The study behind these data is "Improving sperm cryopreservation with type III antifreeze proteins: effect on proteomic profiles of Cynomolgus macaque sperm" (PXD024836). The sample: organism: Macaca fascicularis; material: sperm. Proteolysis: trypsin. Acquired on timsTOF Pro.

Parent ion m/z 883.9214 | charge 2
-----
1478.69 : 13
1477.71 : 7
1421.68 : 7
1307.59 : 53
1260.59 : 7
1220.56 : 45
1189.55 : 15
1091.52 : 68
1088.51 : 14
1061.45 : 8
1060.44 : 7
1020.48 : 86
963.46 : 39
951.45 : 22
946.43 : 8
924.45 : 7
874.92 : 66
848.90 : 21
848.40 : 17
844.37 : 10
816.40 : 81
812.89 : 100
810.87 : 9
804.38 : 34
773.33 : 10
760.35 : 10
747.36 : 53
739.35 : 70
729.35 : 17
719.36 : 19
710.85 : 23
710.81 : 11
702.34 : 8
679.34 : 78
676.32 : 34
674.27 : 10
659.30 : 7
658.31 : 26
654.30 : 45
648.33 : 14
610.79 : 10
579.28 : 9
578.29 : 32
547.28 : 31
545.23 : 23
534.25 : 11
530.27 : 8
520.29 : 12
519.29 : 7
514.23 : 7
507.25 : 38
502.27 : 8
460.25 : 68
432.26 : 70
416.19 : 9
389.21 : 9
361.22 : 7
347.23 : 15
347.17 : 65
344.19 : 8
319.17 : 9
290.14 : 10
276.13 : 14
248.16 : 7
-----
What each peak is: 248.16 is y2, 276.13 is int AFG, 290.14 is b3, 319.17 is a4, 347.17 is b4, 347.23 is y3, 389.21 is int AFGL, 432.26 is a5, 460.25 is b5, 507.25 is y4, 519.29 is a6, 547.28 is b6, 578.29 is y5, 610.79 is y11++, 648.33 is a7, 654.30 is y12++, 658.31 is b7-H2O, 676.32 is b7, 679.34 is y6, 710.81 is b14++, 710.85 is y13++, 719.36 is a8, 729.35 is b8-H2O, 739.35 is y14++, 747.36 is b8, 760.35 is b15++, 804.38 is b9, 810.87 is b16++, 812.89 is y15++, 816.40 is y7, 848.40 is y16++, 848.90 is y16++ iso1, 874.92 is parent-H2O++, 946.43 is y8-NH3, 951.45 is b10, 963.46 is y8, 1020.48 is y9, 1088.51 is b11, 1091.52 is y10, 1189.55 is b12, 1220.56 is y11, 1260.59 is b13, 1307.59 is y12
Call: AAFGLSEAGFHTAC(cam)VTK
Probability correct: 99%
Formula: C78H119N21O24S; Monoisotopic mass: 1765.8458 Da; Mass error: -9.9 ppm; Intensity explained: 88%; Bond coverage: 16 of 16; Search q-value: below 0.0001; Measured neutral mass: 1765.828 Da